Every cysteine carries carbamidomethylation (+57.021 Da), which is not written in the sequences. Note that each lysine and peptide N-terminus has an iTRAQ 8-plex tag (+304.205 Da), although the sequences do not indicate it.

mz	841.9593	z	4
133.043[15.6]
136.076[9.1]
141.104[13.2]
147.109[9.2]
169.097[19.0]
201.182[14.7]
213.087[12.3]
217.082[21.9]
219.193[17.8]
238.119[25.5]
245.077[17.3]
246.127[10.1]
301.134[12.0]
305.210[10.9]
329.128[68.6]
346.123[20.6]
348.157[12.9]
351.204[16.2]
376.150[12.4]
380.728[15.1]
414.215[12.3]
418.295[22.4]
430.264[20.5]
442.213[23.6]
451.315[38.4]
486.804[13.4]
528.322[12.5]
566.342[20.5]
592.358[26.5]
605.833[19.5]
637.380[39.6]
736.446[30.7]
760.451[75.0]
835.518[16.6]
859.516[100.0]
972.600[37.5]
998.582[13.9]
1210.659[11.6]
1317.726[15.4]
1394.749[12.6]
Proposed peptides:
1. LSSPAVITDEVIPACLPSPN[Deamidated]YVVADK: 0.95
Modifications: deamidation on N20; Theoretical neutral mass: 3363.8097 Da; Mass error: -0.5 ppm; Measured neutral mass: 3363.808 Da
Assigned peaks: 133.043 [C(cam) immonium], 136.076 [Y immonium], 169.097 [int(PA)], 213.087 [int(PN[Deamidated])], 217.082 [int(TD)], 245.077 [int(DE)], 305.210 [intact tag], 329.128 [int(PAC)], 346.123 [int(TDE)], 376.150 [int(PN[Deamidated]Y)], 418.295 [b1], 442.213 [int(IPAC)], 451.315 [y1], 566.342 [y2], 592.358 [b3], 605.833 [y8^2+], 637.380 [y3], 736.446 [y4], 760.451 [b5], 835.518 [y5], 859.516 [b6], 972.600 [b7], 998.582 [y6], 1210.659 [y8], 1317.726 [b10], 1394.749 [y10]

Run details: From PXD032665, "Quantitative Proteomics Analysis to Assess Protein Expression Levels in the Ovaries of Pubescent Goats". Organism(s): Capra hircus. Experimental condition: strain: Anhui white goat; material: ovary; itraq mix: prepubertal and pubertal ovaries. Peptides were produced with trypsin as the protease. Acquisition instrument: Q Exactive HF.